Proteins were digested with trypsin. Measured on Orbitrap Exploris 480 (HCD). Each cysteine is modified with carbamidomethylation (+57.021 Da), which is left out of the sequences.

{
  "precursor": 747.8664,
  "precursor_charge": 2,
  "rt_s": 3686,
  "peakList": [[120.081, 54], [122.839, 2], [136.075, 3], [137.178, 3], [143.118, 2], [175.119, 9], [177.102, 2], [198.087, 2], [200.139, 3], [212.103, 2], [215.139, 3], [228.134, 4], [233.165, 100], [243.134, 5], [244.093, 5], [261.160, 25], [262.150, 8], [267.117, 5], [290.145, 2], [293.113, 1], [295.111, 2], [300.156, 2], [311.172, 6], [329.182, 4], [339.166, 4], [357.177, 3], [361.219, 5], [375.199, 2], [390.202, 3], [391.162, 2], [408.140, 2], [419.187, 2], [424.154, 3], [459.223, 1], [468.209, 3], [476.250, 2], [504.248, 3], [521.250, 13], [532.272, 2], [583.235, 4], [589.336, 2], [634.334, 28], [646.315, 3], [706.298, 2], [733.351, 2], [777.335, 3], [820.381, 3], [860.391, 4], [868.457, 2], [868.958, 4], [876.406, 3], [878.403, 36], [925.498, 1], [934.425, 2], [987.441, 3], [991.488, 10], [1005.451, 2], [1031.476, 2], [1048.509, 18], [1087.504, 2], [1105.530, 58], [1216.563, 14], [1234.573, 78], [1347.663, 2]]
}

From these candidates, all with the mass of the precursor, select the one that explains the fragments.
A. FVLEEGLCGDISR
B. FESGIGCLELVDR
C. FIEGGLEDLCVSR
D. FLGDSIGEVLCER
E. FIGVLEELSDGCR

FIEGGLEDLCVSR, labeled C.

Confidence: almost certain, 99%
Labelled peaks: 120.081 [immonium F], 175.119 [y_1], 215.139 [internal IE-CO], 228.134 [internal GGL], 233.165 [a_2], 243.134 [internal IE], 244.093 [internal EGG], 261.160 [b_2], 262.150 [y_2], 300.156 [internal IEG], 357.177 [internal IEGG], 361.219 [y_3], 390.202 [b_3], 476.250 [a_5], 504.248 [b_5], 521.250 [y_4], 634.334 [y_5], 860.391 [y_7-H2O], 878.403 [y_7], 991.488 [y_8], 1031.476 [y_9-NH3], 1048.509 [y_9], 1105.530 [y_10], 1216.563 [y_11-H2O], 1234.573 [y_11], 1347.663 [y_12]